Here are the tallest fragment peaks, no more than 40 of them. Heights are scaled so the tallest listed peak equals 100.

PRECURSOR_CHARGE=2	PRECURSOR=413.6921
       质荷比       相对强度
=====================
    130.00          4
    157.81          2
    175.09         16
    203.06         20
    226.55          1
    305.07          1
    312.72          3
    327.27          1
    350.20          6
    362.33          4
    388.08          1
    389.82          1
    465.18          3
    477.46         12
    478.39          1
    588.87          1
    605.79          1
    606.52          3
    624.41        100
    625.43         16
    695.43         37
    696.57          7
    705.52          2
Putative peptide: MAFDTNK
Posterior probability: 0.99
PTMs: none
Calculated monoisotopic mass: 825.3691 Da
Mass error: +0.7 ppm
Bond coverage: 4 of 6
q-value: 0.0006
Source protein: Methyl-accepting chemotaxis protein McpA (mcpA, P39214)
Residues: 251-257
Measured neutral mass: 825.370 Da
Stretches of unproven order: T5-K7
Labelled peaks: 175.09 [a2]; 203.06 [b2]; 312.72 [y5^2+]; 350.20 [b3]; 362.33 [y3]; 465.18 [b4]; 477.46 [y4]; 478.39 [y4 iso1]; 606.52 [y5-18]; 624.41 [y5]; 625.43 [y5 iso1]; 695.43 [y6]; 696.57 [y6 iso1]

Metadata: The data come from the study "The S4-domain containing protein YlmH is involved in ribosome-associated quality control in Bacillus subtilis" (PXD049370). Species: Bacillus subtilis subsp. subtilis str. 168. Conditions of this sample: strain: 168; material: cells; medium: LB; extract: anti-FLAG affinity pull-down, in-gel tryptic digest. Proteolysis was carried out with trypsin. The instrument was Q Exactive Plus. The fragment scans are low resolution (about ±0.5 m/z).